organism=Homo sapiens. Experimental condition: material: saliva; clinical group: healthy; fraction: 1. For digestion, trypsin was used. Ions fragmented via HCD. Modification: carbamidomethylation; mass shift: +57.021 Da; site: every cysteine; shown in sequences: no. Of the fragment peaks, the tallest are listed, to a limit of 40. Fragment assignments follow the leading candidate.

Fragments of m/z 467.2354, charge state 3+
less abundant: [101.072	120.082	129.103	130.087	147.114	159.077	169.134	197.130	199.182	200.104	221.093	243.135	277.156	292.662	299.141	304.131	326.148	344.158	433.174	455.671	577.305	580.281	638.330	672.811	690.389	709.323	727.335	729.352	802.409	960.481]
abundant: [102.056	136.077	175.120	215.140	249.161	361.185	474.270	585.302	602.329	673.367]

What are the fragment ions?
175.120 -> y(1) +R, 361.185 -> y(3) +GE, 474.270 -> y(4) +I, 602.329 -> y(5) +Q, 673.367 -> y(6) +A, 802.409 -> y(7) +E, 960.481 -> y(9) +GT, 277.156 -> b(2) +IY, 727.335 -> b(6), 344.158 -> y(3)-NH3, 585.302 -> y(5)-NH3, 292.662 -> y(5)-H2O 2+, 580.281 -> b(5)-H2O, 709.323 -> b(6)-H2O, 249.161 -> a(2), 159.077 -> int. GT, 200.104 -> int. AQ, 221.093 -> int. YG, 101.072 -> Imm-Q, 102.056 -> Imm-E, 136.077 -> Imm-Y

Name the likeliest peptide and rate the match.
IYYGTEAQIGER
Reliability: 0.99